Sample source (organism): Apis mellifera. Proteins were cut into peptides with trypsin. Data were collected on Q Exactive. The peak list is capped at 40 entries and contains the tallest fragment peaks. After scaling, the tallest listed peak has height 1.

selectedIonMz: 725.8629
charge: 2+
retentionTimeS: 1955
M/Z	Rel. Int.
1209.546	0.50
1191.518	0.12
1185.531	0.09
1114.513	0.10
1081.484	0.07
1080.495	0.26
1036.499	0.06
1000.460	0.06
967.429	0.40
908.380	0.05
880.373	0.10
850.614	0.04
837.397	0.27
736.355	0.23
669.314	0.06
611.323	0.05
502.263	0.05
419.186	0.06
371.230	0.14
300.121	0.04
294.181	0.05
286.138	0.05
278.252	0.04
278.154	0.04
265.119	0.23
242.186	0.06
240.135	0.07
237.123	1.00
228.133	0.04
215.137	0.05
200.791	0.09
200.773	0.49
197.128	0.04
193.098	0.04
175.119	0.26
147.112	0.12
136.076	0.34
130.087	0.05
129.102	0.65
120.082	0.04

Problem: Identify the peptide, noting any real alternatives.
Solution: IKELSFQADEDR (99%)

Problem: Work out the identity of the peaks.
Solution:
120.082  imm. F
175.119  y1
242.186  b2
371.230  b3
419.186  y3
669.314  y11(2+)
880.373  y7
967.429  y8
1080.495  y9
1191.518  y10-H2O
1209.546  y10

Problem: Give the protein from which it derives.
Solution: Myosin heavy chain, muscle isoform X13 (LOC409843, A0A7M7IMM0), residues 1851 to 1862.

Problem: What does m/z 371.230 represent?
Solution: The peak at m/z 371.230 is the ion b3, which here means the first 3 residues (IKE), charge 1+.

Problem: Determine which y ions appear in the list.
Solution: y1, y3, y7, y8, y9, y10 and y11.